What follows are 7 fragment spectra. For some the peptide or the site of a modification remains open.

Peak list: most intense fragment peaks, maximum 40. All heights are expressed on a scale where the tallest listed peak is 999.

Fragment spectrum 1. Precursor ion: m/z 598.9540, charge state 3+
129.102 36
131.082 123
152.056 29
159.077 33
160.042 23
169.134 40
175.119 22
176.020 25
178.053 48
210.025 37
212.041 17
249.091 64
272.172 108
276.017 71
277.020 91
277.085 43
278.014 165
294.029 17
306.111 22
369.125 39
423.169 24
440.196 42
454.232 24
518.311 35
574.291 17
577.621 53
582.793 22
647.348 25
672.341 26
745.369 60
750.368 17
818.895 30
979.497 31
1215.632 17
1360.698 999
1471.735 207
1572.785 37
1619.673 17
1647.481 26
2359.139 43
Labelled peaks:
  131.082 a2+
  159.077 b2+
  175.119 y1+
  249.091 M[Oxidation]E-CO internal
  272.172 y2+
  277.085 M[Oxidation]E internal
  306.111 b3+
  518.311 y4+
  574.291 y9-NH3++
  577.621 prec-CH4SO+++
  582.793 y9++
  647.348 y5+
  672.341 y11-NH3++
  745.369 y12++
  818.895 y13++
  1360.698 y11+
  1471.735 y12-H2O+
  1572.785 y13-CH4SO+
Interpretation: SAM[Oxidation]EPVW[Dioxidation]NGKEFVPR
Posterior probability: 0.85
Modifications: oxidation on M3 and dioxidation on W7; Matched intensity: 69%; Order taken from the database: S1-A2, P5-V6, W7-K10, F12-V13

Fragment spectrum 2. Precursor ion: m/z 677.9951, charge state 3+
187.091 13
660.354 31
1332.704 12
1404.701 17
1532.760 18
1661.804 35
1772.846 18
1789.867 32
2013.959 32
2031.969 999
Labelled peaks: -
Interpretation: not identified

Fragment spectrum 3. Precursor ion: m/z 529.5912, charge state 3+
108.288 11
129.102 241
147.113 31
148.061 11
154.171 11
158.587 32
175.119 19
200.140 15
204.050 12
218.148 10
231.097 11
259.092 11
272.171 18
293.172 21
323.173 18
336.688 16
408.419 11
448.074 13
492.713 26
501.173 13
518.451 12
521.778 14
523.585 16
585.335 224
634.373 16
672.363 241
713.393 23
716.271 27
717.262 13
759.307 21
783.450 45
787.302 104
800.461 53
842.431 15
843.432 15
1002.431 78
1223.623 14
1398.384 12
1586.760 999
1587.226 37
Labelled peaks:
  175.119 y1+
  293.172 y5++
  336.688 y6++
  492.713 b9-H2O++
  501.173 b4+
  523.585 prec-H2O+++
  585.335 y5+
  672.363 y6+
  716.271 b6+
  759.307 a7+
  787.302 b7+
  800.461 y7+
  1002.431 b9+
  1586.760 prec+
Interpretation: M[Oxidation]NE[Dehydrated]QSQAKSPEALR
Posterior probability: 0.25
Could also be: M[Oxidation]NEQS[Dehydrated]QAKSPEALR (0.10)

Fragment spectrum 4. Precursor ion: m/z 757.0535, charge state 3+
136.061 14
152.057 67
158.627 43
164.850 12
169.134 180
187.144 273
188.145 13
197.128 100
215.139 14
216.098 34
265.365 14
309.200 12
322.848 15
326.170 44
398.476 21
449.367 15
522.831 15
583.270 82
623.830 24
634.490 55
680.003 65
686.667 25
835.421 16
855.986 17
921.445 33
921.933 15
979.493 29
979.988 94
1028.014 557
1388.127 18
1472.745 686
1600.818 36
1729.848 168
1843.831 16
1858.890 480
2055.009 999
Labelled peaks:
  187.144 a2+
  197.128 b2-H2O+
  215.139 b2+
  326.170 PVE internal
  583.270 PVEEQ internal
  623.830 y10++
  921.445 y15-NH3++
  979.493 y16++
  1028.014 y17++
  1472.745 y12+
  1600.818 y13+
  1729.848 y14+
  1858.890 y15+
  2055.009 y17+
Interpretation: TIPVEEQPEYPGNLELERR
Posterior probability: 0.90
Modifications: none; Matched intensity: 82%; Termini: one end was not made by the enzyme; Order taken from the database: T1-I2, P8-E9, Y10-R19

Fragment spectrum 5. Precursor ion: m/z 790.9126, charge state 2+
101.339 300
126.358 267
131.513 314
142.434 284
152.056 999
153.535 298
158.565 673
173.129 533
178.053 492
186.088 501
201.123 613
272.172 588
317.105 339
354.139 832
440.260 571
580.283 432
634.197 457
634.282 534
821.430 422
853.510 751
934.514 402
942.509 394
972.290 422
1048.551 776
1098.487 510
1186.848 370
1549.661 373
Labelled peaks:
  173.129 a2+
  201.123 b2+
  272.172 y2+
  440.260 y4+
  821.430 y8+
  934.514 y9+
  1048.551 y10+
Interpretation: SLGQFNLD[Dehydrated]GINPAPR
Posterior probability: 0.35

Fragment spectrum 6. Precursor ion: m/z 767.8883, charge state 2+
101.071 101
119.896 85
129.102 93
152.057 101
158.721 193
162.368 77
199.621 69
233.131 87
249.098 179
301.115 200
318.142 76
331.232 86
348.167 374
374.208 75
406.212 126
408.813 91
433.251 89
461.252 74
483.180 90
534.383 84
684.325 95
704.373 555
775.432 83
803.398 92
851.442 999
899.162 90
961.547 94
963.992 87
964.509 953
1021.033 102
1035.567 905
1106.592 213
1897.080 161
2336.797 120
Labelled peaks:
  101.071 immonium Q
  129.102 y1-H2O+
  301.115 b3+
  406.212 y3+
  483.180 b5-NH3+
  684.325 b7+
  704.373 y6+
  851.442 y7+
  964.509 y8+
  1035.567 y9+
  1106.592 y10+
Interpretation: GDQQAALFGQLC[Carbamidomethyl]VK
Posterior probability: 0.99
Modifications: carbamidomethylation on C12; Matched intensity: 63%; Termini: one end was not made by the enzyme; Order taken from the database: G1-Q3, G9-L11, C12-K14

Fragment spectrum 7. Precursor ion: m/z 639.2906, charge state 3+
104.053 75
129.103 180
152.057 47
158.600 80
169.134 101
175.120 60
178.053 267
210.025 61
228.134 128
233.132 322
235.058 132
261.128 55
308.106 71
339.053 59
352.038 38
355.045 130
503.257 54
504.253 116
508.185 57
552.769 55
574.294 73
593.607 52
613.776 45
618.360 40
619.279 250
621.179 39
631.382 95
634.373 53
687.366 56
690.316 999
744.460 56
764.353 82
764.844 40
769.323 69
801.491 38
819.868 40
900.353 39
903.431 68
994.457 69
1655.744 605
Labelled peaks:
  104.053 immonium M
  175.120 y1+
  228.134 LN internal
  233.132 a2+
  261.128 b2+
  504.253 y5+
  619.279 y6+
  690.316 y7+
  764.353 y14++
  769.323 b6+
  819.868 y15-NH3++
  900.353 b7+
  903.431 y9+
  1655.744 y15+
Interpretation: M[Oxidation]IQEQTMLNVADNSGAR with a sodium ion in place of a proton (+21.982 Da); the site is not settled
Posterior probability: 0.90

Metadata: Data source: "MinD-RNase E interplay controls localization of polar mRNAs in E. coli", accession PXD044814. This sample is of Escherichia coli origin. Proteins were subjected to digestion with trypsin. Instrument = Q Exactive Plus. Processing: isotope clusters collapsed and converted to charge 1; other peaks left as measured.